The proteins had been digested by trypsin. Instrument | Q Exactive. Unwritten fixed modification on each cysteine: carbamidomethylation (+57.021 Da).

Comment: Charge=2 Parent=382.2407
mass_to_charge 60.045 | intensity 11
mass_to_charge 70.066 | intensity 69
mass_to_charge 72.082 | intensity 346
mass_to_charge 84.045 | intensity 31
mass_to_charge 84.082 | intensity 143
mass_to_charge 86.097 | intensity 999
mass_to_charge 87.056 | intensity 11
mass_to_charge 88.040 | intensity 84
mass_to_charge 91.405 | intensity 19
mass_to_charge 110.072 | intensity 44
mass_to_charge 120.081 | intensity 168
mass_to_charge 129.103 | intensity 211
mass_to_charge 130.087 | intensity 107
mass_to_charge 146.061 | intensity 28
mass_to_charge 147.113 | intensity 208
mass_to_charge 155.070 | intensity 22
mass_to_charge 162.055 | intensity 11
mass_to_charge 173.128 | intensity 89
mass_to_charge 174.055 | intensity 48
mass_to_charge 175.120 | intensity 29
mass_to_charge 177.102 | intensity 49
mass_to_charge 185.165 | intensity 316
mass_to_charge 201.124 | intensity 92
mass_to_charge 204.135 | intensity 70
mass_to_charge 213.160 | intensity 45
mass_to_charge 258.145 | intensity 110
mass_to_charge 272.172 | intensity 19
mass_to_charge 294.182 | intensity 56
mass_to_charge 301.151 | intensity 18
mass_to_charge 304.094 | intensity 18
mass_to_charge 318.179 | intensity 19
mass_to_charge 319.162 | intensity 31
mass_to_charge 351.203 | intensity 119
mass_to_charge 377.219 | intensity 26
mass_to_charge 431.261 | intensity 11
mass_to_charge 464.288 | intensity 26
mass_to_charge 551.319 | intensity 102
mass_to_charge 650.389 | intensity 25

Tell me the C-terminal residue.
Lysine, symbol K.

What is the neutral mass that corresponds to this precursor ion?
762.467 Da, where the mass equals 2 times (m/z − 1.00728).

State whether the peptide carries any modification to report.
No reportable modification.

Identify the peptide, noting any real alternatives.
LVSLGFK (0.99)

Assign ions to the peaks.
m/z 147.11: y1
m/z 294.18: y2
m/z 351.20: y3
m/z 464.29: y4
m/z 551.32: y5
m/z 650.39: y6
m/z 213.16: b2
m/z 129.10: y1-H2O
m/z 130.09: y1-NH3
m/z 185.17: a2
m/z 173.13: int(SL-CO)
m/z 201.12: int(SL)
m/z 258.15: int(SLG)
m/z 318.18: int(LGF)
m/z 60.05: immonium S
m/z 72.08: immonium V
m/z 84.08: immonium K-NH3
m/z 86.10: immonium L/I
m/z 120.08: immonium F

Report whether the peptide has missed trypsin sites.
Missed cleavages: none.